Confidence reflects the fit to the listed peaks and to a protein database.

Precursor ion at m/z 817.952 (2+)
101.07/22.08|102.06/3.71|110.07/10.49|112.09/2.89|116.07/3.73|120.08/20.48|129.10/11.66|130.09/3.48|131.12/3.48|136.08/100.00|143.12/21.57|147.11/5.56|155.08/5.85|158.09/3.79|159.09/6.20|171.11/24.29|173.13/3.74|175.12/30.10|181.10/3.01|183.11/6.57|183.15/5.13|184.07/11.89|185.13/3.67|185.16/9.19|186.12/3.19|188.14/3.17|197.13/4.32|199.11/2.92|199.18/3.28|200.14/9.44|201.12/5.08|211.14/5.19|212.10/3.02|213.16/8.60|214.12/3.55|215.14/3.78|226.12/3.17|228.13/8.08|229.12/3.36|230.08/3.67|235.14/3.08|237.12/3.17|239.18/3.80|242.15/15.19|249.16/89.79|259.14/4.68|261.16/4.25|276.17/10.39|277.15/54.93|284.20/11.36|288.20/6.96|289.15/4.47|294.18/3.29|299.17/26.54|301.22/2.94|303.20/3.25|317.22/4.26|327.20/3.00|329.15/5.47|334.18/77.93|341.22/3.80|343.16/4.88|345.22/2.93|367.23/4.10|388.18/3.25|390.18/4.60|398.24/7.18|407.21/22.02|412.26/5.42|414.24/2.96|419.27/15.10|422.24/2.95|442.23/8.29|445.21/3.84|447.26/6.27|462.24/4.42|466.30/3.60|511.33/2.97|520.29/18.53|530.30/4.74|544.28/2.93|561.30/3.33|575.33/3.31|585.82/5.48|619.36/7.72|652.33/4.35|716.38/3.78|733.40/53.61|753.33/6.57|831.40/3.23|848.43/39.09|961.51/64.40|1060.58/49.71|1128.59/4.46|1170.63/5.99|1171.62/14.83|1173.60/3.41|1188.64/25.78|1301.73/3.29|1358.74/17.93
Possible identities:
1) YLGLQVLDNVIMTR (confidence 99%)
Bonds covered: 12 of 13 | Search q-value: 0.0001 | Measured neutral mass: 1633.889 Da
Explained peaks: 136.08 [imm. Y]; 249.16 [a2]; 334.18 [b3]; 961.51 [y8]; 277.15 [b2]; 733.40 [y6]; 1060.58 [y9]; 848.43 [y7]; 175.12 [y1]; 299.17 [GLQ internal]; 1188.64 [y10]; 171.11 [LG internal]; 101.07 [imm. Q]; 407.21 [y3]; 143.12 [LG-CO internal]; 520.29 [y4]; 1358.74 [y12]; 242.15 [LQ internal]; 419.27 [a4]; 1171.62 [y10-NH3]; 284.20 [LGL internal]; 276.17 [y2]; 200.14 [QV-CO internal]; 185.16 [VL-CO internal]; 213.16 [VL internal]; 442.23 [VLDN internal]; 228.13 [QV internal]; 619.36 [y5]; 398.24 [GLQV internal]; 447.26 [b4]; 1170.63 [y10-H2O]; 585.82 [y10-H2O(2+)]; 329.15 [DNV internal]; 412.26 [LGLQ internal]; 201.12 [LD-CO internal]; 343.16 [LDN internal]; 259.14 [b2-H2O]; 390.18 [y3-NH3]; 341.22 [LQV internal]; 158.09 [y1-NH3]; 716.38 [y6-NH3]; 230.08 [DN internal]; 214.12 [NV internal]; 229.12 [LD internal]; 1301.73 [y11]; 831.40 [y7-NH3]; 186.12 [NV-CO internal]; 327.20 [NVI internal]; 112.09 [imm. R-NH3]

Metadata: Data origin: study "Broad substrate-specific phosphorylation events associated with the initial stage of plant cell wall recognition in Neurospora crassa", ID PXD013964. This sample is of Neurospora crassa origin. Experimental condition: strain: FGSC 2489; genotype: wild type; medium: Vogel's salts, pre-grown on 2% sucrose; treatment: glucomannodextrins; dose: 2 mM; time: 2 minute. The digest was prepared with trypsin. MS instrument: Q Exactive.